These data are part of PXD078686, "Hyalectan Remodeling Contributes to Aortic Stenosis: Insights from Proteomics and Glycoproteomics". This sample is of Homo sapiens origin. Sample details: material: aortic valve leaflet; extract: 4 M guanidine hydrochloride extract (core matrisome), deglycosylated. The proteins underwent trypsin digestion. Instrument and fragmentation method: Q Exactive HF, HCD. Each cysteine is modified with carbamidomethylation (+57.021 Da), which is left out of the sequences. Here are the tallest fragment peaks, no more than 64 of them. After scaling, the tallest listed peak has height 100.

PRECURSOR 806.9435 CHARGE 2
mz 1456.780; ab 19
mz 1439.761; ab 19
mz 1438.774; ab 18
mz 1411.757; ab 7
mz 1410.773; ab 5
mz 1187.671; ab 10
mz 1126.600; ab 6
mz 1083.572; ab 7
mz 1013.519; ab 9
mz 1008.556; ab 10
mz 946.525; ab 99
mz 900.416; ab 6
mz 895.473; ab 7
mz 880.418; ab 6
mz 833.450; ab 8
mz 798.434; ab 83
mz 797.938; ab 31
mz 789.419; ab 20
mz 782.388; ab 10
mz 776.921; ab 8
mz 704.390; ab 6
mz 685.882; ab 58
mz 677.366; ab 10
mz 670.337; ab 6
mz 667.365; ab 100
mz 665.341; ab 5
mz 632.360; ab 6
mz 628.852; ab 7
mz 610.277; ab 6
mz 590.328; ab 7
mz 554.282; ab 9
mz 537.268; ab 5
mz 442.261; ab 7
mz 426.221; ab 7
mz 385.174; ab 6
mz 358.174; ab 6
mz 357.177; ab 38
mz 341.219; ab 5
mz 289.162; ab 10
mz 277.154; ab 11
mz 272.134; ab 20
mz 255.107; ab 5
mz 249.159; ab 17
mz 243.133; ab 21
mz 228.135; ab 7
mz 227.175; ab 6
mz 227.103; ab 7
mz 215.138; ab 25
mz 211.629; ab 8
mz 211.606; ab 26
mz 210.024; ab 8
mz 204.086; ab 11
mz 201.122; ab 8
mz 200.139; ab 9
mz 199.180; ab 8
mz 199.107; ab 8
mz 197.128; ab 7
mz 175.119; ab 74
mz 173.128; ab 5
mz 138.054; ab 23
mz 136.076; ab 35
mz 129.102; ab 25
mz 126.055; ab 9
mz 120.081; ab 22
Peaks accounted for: no ion series assigned
Interpretation: none found
Measured neutral mass: 1611.872 Da